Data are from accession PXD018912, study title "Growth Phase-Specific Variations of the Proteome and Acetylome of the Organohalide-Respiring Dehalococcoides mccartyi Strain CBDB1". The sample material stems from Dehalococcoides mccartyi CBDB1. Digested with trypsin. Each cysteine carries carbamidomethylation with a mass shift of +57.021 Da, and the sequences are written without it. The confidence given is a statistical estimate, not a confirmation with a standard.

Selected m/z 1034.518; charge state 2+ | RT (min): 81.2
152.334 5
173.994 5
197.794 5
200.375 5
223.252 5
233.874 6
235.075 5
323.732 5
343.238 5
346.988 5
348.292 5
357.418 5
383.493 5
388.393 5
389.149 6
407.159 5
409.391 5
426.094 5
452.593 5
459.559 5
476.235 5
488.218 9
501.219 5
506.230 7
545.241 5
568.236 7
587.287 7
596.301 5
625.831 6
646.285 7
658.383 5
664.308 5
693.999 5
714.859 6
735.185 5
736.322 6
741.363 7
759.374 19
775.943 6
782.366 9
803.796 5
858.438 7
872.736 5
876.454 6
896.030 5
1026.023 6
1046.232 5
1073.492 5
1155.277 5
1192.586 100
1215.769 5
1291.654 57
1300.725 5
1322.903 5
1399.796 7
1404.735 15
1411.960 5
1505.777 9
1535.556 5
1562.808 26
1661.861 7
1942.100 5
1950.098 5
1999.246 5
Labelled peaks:
- 235.075: int SM[Oxidation]
- 389.149: b4-H2O
- 407.159: b4
- 488.218: b5-H2O
- 506.230: b5
- 545.241: b6-H2O
- 568.236: y4
- 646.285: b7-H2O
- 664.308: b7
- 759.374: b8-H2O
- 782.366: y6
- 858.438: b9-H2O
- 876.454: b9
- 1026.023: prec-NH3++
- 1192.586: y10
- 1291.654: y11
- 1404.735: y12
- 1505.777: y13
- 1562.808: y14
- 1661.861: y15
Leading candidate: TASM[Oxidation]VGTIVPAEITIYDDR, probability 90%
Modifications: oxidation on M4
Elemental formula: C89H146N22O32S
Monoisotopic mass: 2067.0194 Da
Bond coverage: 8 of 18
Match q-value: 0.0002
From protein: Large ribosomal subunit protein uL11 (rplK, Q3ZXX7)
Taxon: Dehalococcoides mccartyi
Order taken from the database: T1-M4, P10-I13, T14-I15, Y16-R19